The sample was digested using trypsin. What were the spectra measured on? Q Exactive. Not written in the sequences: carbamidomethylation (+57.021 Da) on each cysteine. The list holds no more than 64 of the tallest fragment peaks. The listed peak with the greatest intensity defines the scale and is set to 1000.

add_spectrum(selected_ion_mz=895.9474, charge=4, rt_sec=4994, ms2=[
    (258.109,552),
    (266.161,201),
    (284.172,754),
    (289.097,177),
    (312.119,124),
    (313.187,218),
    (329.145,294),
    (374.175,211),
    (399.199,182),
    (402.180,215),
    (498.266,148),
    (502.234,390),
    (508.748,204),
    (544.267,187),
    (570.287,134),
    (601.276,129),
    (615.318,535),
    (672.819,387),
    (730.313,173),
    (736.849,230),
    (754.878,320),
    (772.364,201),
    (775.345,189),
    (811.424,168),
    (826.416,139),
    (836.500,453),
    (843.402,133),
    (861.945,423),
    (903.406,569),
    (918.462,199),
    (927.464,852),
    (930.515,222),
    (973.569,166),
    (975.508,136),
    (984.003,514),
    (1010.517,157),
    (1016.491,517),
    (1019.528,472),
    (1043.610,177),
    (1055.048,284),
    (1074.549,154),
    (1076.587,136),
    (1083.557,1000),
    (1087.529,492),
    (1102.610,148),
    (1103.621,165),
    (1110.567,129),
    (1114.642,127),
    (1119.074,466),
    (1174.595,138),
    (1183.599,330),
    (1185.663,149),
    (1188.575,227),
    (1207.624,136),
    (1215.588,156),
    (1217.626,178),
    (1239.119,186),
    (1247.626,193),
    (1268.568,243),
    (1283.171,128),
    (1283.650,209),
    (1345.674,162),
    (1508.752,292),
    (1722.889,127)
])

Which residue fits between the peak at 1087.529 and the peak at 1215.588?
The gap equals 128.059 and corresponds to glutamine (Q), which has a residue mass of 128.059.

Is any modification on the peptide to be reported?
No, nothing to report.

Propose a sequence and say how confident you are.
MLEQICQLAQEAGAAIMTIYQDEHPLKVDHK [high, 99%]

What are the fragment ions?
y(2) (284.172), y(3) (399.199), y(4) (498.266), y(7) (836.500), y(8) (973.569), y(9) (1102.610), y(10) (1217.626), y(11) (1345.674), y(12) (1508.752), y(12)++ (754.878), y(13)++ (811.424), y(14) (1722.889), y(14)++ (861.945), y(15)++ (927.464), y(16)++ (984.003), y(17)++ (1019.528), y(18)++ (1055.048), y(19)++ (1083.557), y(20)++ (1119.074), y(21)++ (1183.599), y(22)++ (1247.626), b(3) (374.175), b(4) (502.234), b(5) (615.318), b(6) (775.345), b(7) (903.406), b(8) (1016.491), b(9) (1087.529), b(10) (1215.588), y(2)-H2O (266.161), y(15)-H2O++ (918.462), y(17)-H2O++ (1010.517), y(19)-H2O++ (1074.549), y(20)-NH3++ (1110.567), y(21)-H2O++ (1174.595), y(22)-NH3++ (1239.119), EQ internal (258.109), CQ internal (289.097), QLA internal (313.187), AQE internal (329.145), QIC internal (402.180), y(9) 13C (1103.621)

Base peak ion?
The peak at m/z 1083.557 is assigned to y(19)++, which represents the last 19 residues (GAAIMTIYQDEHPLKVDHK), charge 2+.

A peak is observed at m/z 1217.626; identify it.
The peak at m/z 1217.626 comes from y(10), that is, the last 10 residues (DEHPLKVDHK), charge 1+.